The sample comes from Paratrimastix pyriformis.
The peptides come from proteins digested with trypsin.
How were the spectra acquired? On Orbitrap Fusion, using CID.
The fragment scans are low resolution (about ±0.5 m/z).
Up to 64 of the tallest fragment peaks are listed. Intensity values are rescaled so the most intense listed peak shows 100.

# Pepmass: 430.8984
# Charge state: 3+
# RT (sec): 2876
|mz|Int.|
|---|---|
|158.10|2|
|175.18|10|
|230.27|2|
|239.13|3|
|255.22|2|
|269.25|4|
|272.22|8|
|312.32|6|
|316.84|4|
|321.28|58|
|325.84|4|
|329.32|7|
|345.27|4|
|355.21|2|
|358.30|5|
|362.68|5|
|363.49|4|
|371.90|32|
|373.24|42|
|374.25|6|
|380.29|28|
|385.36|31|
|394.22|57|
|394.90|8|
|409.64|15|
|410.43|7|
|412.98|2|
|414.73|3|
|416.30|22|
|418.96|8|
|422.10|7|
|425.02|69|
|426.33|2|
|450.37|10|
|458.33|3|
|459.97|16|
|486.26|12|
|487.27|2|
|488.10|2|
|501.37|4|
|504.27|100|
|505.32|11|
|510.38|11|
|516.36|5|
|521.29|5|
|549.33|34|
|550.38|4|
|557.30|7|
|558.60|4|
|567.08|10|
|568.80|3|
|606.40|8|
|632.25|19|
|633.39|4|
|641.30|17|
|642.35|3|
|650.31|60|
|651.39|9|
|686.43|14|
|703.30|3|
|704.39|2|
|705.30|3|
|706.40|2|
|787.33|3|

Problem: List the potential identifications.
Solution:
1) (+229.16)-YGVTHMTPR	0.99

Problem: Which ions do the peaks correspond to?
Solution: [(175.18, "y1"), (272.22, "y2"), (373.24, "y3"), (504.27, "y4"), (641.30, "y5"), (321.28, "y5(2+)"), (371.90, "y6(2+)"), (450.37, "b2"), (549.33, "b3"), (650.31, "b4"), (394.22, "b5(2+)"), (459.97, "b6(2+)"), (510.38, "b7(2+)"), (158.10, "y1-NH3"), (355.21, "y3-H2O"), (486.26, "y4-H2O"), (385.36, "b5-H2O(2+)"), (425.02, "p-H2O(3+)"), (374.25, "y3 isotope"), (505.32, "y4 isotope"), (550.38, "b3 isotope"), (642.35, "y5 isotope"), (651.39, "b4 isotope")]